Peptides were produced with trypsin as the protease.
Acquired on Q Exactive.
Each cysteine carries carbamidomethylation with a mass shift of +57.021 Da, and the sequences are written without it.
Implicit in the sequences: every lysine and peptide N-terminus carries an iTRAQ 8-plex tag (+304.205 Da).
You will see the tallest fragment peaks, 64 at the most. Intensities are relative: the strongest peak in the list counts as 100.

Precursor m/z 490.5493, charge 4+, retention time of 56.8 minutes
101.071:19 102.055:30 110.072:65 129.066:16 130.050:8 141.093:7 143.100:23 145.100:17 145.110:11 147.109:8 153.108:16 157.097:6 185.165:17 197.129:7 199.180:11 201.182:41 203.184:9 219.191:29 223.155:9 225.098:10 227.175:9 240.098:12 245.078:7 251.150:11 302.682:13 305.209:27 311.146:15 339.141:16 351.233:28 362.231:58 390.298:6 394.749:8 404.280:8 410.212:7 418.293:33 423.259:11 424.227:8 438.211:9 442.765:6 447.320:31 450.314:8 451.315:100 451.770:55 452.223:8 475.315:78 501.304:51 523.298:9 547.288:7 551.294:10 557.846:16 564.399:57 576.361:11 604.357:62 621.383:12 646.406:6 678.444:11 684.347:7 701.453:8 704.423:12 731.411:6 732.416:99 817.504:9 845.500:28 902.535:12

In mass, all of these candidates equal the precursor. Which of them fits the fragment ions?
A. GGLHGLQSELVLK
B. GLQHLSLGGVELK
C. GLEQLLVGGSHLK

C, which is GLEQLLVGGSHLK.

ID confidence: 0.99
Matched peaks: 101.071 Imm-Q, 102.055 Imm-E, 110.072 Imm-H, 157.097 VG internal, 199.180 LL-CO internal, 223.155 HL-CO internal, 225.098 SH internal, 227.175 LL internal, 251.150 HL internal, 305.209 intact tag, 339.141 GGSH internal, 351.233 y3++, 362.231 b1, 394.749 y4++, 423.259 y5++, 442.765 y6-H2O++, 447.320 a2, 451.315 y1, 451.770 y6++, 475.315 b2, 501.304 y7++, 557.846 y8++, 564.399 y2, 576.361 a3, 604.357 b3, 701.453 y3, 704.423 a4, 732.416 b4, 817.504 a5, 845.500 b5, 902.535 y6